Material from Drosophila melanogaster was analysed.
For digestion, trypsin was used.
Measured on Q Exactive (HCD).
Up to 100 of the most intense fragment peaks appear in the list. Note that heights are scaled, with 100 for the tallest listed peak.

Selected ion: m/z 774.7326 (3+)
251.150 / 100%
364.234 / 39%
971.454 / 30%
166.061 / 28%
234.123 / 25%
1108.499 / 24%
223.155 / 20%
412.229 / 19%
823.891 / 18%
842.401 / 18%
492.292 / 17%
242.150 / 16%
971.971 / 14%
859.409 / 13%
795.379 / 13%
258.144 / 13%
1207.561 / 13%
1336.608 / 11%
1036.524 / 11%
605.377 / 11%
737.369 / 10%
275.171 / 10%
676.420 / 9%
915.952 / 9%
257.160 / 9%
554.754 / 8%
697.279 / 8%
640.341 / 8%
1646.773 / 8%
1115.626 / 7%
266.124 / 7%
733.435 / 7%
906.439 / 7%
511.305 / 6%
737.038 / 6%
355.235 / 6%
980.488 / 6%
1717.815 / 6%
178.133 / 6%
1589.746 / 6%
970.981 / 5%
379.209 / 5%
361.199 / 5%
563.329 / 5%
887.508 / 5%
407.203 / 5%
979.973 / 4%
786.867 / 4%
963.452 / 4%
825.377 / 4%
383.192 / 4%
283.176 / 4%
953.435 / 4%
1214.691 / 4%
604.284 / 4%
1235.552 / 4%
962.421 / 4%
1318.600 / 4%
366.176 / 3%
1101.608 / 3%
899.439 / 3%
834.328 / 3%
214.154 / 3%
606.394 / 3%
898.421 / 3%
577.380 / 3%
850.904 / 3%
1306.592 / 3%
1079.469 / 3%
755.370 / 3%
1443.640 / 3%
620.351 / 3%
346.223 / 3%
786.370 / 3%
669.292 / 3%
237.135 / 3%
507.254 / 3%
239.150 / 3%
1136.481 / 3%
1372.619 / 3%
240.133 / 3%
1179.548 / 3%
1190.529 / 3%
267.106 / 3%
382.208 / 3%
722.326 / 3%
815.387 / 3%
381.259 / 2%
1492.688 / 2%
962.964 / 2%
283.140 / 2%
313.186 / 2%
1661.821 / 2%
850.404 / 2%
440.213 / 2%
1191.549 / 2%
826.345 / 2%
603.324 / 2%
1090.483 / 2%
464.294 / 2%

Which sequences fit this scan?
IHIQLAGPGVEVHESDEVHQK
Confidence: high

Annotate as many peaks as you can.
214.154 internal IQ-CO | 223.155 a2 | 237.135 internal VH | 242.150 internal IQ | 251.150 b2 | 257.160 y2-H2O | 258.144 y2-NH3 | 266.124 internal HQ | 275.171 y2 | 283.140 internal AGPG | 313.186 internal QLA | 346.223 b3-H2O | 355.235 internal IQL | 364.234 b3 | 366.176 internal EVH | 379.209 internal HIQ | 383.192 internal PGVE | 412.229 y3 | 464.294 a4 | 492.292 b4 | 554.754 y9²⁺ | 577.380 a5 | 604.284 y10²⁺ | 605.377 b5 | 640.341 y5 | 676.420 b6 | 733.435 b7 | 737.038 y20³⁺ | 737.369 y20³⁺ M+1 | 755.370 y6 | 786.370 y14-H2O²⁺ | 786.867 y14-NH3²⁺ | 795.379 y14²⁺ | 815.387 y15-NH3²⁺ | 823.891 y15²⁺ | 825.377 y7-NH3 | 842.401 y7 | 850.404 y16-H2O²⁺ | 850.904 y16-NH3²⁺ | 859.409 y16²⁺ | 887.508 b9 | 906.439 b17²⁺ | 915.952 y17²⁺ | 953.435 y8-H2O | 970.981 y18-H2O²⁺ | 979.973 y18²⁺ | 1036.524 y19²⁺ | 1090.483 y9-H2O | 1108.499 y9 | 1115.626 b11 | 1190.529 y10-NH3 | 1207.561 y10 | 1214.691 b12 | 1318.600 y11-H2O | 1336.608 y11 | 1492.688 y13 | 1589.746 y14 | 1646.773 y15 | 1717.815 y16